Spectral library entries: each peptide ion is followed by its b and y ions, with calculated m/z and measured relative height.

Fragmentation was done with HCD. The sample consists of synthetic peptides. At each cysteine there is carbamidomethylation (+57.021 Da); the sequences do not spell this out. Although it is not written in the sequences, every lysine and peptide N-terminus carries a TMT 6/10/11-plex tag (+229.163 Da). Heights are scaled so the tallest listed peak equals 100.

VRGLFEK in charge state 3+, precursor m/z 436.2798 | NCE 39
243.174 32 b2++
271.684 17 b3++
326.697 5 y3++
328.226 7 b4++
329.239 19 b1+
376.276 100 y1+
401.760 11 b5++
466.282 23 b6++
485.340 3 b2+
489.800 6 y6++
505.318 89 y2+
542.361 1 b3+
652.387 32 y3+
655.445 2 b4+
765.471 4 y4+
802.514 2 b5+
822.492 10 y5+
931.556 5 b6+
978.593 2 y6+

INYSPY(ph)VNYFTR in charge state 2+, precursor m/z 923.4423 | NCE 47
175.119 87 y1+
276.167 21 y2+
343.254 81 b1+
423.235 18 y3+
457.297 100 b2+
586.298 16 y4+
620.361 50 b3+
700.341 9 y5+
707.393 57 b4+
799.410 5 y6+
1047.475 7 b6+
1139.492 4 y8+
1146.543 4 b7+
1423.650 3 b9+

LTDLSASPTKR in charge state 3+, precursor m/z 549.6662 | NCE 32
175.119 38 y1+
343.254 8 b1+
365.742 8 y4++
444.302 4 b2+
544.835 100 y8++
559.329 62 b3+
602.348 8 y9++
652.872 33 y10++
672.413 12 b4+
730.477 8 y4+
736.940 29 b10++
759.445 21 b5+
817.509 4 y5+
830.482 12 b6+
888.546 4 y6+
917.514 12 b7+
975.578 4 y7+

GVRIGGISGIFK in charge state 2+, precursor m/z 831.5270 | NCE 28
287.192 6 b1+
376.276 100 y1+
386.260 9 b2+
523.344 35 y2+
542.361 18 b3+
570.359 8 b10++
636.428 5 y3+
643.893 11 b11++
655.445 5 b4+
693.450 9 y4+
769.488 6 b6+
780.482 15 y5+
893.566 5 y6+
1007.609 24 y8+
1026.626 9 b9+
1120.693 21 y9+
1139.710 12 b10+
1286.778 21 b11+